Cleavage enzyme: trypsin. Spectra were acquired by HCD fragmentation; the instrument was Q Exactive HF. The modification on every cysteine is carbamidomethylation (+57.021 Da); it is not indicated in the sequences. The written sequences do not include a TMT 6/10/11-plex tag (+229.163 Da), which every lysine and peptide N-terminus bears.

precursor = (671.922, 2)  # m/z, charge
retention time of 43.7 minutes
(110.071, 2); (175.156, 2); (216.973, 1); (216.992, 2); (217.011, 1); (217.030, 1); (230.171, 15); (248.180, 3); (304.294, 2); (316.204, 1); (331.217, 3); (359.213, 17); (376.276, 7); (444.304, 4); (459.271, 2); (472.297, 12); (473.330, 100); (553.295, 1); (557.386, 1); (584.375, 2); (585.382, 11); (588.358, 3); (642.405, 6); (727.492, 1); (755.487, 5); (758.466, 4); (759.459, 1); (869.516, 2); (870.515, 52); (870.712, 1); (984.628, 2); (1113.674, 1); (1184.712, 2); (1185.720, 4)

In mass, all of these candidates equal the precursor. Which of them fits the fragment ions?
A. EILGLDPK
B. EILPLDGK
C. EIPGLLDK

Final answer: A, EILGLDPK. b and y ions matched to peaks: 11 for A, 6 for B and 4 for C.

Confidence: high
Interpreted peaks:
376.276 → y1
473.330 → y2
588.358 → y3
758.466 → y5
984.628 → y7
359.213 → b1
472.297 → b2
585.382 → b3
642.405 → b4
755.487 → b5
870.515 → b6
331.217 → a1
444.304 → a2
557.386 → a3
727.492 → a5
230.171 → cleaved tag